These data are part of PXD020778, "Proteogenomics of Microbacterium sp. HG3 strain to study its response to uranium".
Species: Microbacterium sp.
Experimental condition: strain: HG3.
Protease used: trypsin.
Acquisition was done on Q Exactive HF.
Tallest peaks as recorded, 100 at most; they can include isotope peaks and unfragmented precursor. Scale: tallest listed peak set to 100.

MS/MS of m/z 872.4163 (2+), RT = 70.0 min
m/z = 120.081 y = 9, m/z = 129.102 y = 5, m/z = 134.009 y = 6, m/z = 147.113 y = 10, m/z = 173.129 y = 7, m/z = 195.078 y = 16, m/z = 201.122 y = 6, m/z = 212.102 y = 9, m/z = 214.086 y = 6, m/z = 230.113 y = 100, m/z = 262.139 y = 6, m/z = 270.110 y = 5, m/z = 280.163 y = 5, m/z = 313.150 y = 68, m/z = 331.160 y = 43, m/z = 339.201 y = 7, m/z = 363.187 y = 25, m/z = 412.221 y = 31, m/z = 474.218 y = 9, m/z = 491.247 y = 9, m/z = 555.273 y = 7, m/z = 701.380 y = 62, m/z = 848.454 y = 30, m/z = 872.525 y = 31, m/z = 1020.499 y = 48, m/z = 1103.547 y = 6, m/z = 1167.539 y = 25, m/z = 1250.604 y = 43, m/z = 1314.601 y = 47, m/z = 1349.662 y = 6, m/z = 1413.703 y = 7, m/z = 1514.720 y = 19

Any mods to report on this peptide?
Yes, the following: oxidation on M6.

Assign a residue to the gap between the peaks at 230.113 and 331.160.
The match is threonine (T): gap 101.047, residue mass 101.048.

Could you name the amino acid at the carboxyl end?
That is lysine (K).

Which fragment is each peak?
230.11,b2
313.15,b3-H2O
701.38,y6
1020.50,y9
1314.60,y11
331.16,b3
1250.60,y11-CH4SO
412.22,b4-H2O
848.45,y7
363.19,y3
1167.54,y10
1514.72,y13
147.11,y1
120.08,imm. F
491.25,y4
474.22,y4-NH3
212.10,b2-H2O
173.13,internal TV-CO
339.20,internal PLQ
262.14,y2
201.12,internal TV
129.10,y1-H2O

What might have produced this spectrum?
#1 TQTVFM[Oxidation]GDFPLQTDK, probability 99%